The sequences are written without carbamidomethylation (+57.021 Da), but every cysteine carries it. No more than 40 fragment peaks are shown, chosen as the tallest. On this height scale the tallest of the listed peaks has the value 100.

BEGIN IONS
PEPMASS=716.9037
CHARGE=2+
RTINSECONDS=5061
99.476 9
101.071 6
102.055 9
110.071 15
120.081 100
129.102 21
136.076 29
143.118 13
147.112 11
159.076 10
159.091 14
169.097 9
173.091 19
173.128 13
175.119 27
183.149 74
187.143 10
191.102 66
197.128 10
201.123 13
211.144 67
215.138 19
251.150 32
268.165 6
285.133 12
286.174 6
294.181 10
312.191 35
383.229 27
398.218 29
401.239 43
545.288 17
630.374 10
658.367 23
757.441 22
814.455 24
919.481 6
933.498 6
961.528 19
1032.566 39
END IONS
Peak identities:
  191.102 y2 +TA
  401.239 y4 +PL
  251.150 b2 +LH
  398.218 b3 +F
  545.288 b4 +F
  658.367 b5 +L
  757.441 b6 +V
  814.455 b7 +G
  961.528 b8 +F
  1032.566 b9 +A
  173.091 y2-H2O
  286.174 y3-H2O
  383.229 y4-H2O
  630.374 a5
  169.097 int. AP
  183.149 int. PL-CO
  187.143 int. LT-CO
  197.128 int. LT-H2O
  211.144 int. PL
  215.138 int. LT
  285.133 int. HF
  294.181 int. PLT-H2O
  312.191 int. PLT
  110.071 imm. H
  120.081 imm. F
First choice: LHFFLVGFAPLTA (0.99)
Modified residues: none
Molecular formula: C73H105N15O15
Calculated monoisotopic mass: 1431.7915 Da
Error: +1.0 ppm
Bonds covered: 9 of 12
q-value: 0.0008
Observed mass: 1431.793 Da
Residues whose order the peaks leave open: L1-H2, P10-L11, T12-A13

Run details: Sample: Phaeodactylum tricornutum. Enzymatic digestion was performed using trypsin. Instrument used: Q Exactive Plus.